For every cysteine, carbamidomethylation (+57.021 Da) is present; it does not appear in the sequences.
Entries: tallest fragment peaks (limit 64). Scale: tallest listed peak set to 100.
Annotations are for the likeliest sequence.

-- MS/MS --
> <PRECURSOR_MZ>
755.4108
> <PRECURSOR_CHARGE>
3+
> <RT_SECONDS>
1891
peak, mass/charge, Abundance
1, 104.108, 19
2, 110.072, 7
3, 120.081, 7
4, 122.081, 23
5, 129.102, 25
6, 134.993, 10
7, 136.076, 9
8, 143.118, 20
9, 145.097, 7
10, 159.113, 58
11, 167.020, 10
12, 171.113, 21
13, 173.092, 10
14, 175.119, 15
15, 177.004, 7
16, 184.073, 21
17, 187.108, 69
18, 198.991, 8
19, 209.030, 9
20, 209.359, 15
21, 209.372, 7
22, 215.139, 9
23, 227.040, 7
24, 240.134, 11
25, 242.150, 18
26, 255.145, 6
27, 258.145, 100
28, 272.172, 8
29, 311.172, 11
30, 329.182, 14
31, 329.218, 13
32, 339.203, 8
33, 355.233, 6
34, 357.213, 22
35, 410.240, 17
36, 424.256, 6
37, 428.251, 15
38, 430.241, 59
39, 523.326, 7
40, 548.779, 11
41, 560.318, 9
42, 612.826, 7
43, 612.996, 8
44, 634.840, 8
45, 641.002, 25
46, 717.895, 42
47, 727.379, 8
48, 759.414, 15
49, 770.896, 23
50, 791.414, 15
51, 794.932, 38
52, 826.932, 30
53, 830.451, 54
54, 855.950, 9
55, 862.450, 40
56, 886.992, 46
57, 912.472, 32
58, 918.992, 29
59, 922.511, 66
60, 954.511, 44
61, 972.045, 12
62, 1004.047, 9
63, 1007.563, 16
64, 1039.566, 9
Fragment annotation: 143.118 int(VA-CO); 159.113 a2; 171.113 int(VA); 175.119 y1; 187.108 b2; 240.134 b3-H2O; 242.150 int(AVA); 255.145 y2-NH3; 258.145 b3; 272.172 y2; 329.218 a4; 339.203 b4-H2O; 355.233 int(AVAL); 357.213 b4; 410.240 b5-H2O; 428.251 b5; 430.241 y4; 523.326 b6-H2O; 548.779 y11^2; 612.826 y12^2; 717.895 y14^2; 759.414 y15-CH4SO^2; 791.414 y15^2; 794.932 y16-CH4SO^2; 826.932 y16^2; 830.451 b9; 862.450 y17^2; 886.992 y18-CH4SO^2; 918.992 y18^2; 922.511 y19-CH4SO^2; 954.511 y19^2; 972.045 y20-CH4SO^2; 1004.047 y20^2; 1007.563 y21-CH4SO^2; 1039.566 y21^2
Sequence: SVAVALAAM(+15.99)PLKPRPSGGDSAPR
Confidence: near certain, 99%
Chemical formula: C97H166N30O30S
Monoisotopic mass: 2263.2107 Da
Precursor error: -0.1 ppm
Intensity explained: 73%
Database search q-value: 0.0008
Order not shown by the fragments: S1-V2, P10-L11, P13-D19, S20-A21

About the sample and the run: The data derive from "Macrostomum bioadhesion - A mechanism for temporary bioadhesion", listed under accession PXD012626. The sample was taken from Macrostomum lignano. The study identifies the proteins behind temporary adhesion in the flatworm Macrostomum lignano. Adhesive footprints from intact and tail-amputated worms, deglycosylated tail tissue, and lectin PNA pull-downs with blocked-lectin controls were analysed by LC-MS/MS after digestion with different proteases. Recorded for this sample: strain: DV1. The sample was digested using trypsin. Tandem mass spectra were obtained on Q Exactive by means of HCD fragmentation.